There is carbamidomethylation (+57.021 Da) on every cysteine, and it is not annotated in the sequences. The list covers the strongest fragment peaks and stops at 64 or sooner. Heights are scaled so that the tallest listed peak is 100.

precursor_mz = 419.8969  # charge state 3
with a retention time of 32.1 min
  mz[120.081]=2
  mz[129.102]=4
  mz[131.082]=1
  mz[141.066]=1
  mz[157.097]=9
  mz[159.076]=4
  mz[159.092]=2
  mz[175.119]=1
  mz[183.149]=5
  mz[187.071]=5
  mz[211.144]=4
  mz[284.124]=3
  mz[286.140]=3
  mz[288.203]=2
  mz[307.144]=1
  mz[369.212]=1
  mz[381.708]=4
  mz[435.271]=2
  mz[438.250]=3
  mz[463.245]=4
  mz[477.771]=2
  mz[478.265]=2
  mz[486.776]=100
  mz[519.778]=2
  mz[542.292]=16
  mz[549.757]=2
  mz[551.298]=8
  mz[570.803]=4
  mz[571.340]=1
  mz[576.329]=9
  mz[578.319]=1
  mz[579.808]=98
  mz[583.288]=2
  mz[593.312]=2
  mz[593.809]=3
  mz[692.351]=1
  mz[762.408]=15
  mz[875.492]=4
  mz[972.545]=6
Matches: {"VGEPLWIRCK": "near certain"}
Error: -0.9 ppm
What each peak is:
  mz[120.081]=2 [unknown]
  mz[129.102]=4 [a(2)]
  mz[131.082]=1 [unknown]
  mz[141.066]=1 [unknown]
  mz[157.097]=9 [b(2)]
  mz[159.076]=4 [internal-GE-28]
  mz[159.092]=2 [imm W]
  mz[175.119]=1 [unknown]
  mz[183.149]=5 [internal-PL-28]
  mz[187.071]=5 [internal-GE]
  mz[211.144]=4 [internal-PL]
  mz[284.124]=3 [internal-GEP]
  mz[286.140]=3 [b(3)]
  mz[288.203]=2 [unknown]
  mz[307.144]=1 [y(2)]
  mz[369.212]=1 [unknown]
  mz[381.708]=4 [y(5)^2]
  mz[435.271]=2 [unknown]
  mz[438.250]=3 [y(6)^2]
  mz[463.245]=4 [y(3)]
  mz[477.771]=2 [unknown]
  mz[478.265]=2 [b(5)-18]
  mz[486.776]=100 [y(7)^2]
  mz[519.778]=2 [unknown]
  mz[542.292]=16 [y(8)-18^2]
  mz[549.757]=2 [unknown]
  mz[551.298]=8 [y(8)^2]
  mz[570.803]=4 [y(9)-18^2]
  mz[571.340]=1 [unknown]
  mz[576.329]=9 [y(4)]
  mz[578.319]=1 [unknown]
  mz[579.808]=98 [y(9)^2]
  mz[583.288]=2 [unknown]
  mz[593.312]=2 [unknown]
  mz[593.809]=3 [unknown]
  mz[692.351]=1 [unknown]
  mz[762.408]=15 [y(5)]
  mz[875.492]=4 [y(6)]
  mz[972.545]=6 [y(7)]

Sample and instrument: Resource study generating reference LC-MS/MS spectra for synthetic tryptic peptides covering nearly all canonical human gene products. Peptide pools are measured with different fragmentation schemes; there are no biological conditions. Fragmentation = HCD. No biological sample was used; the peptides were synthesised.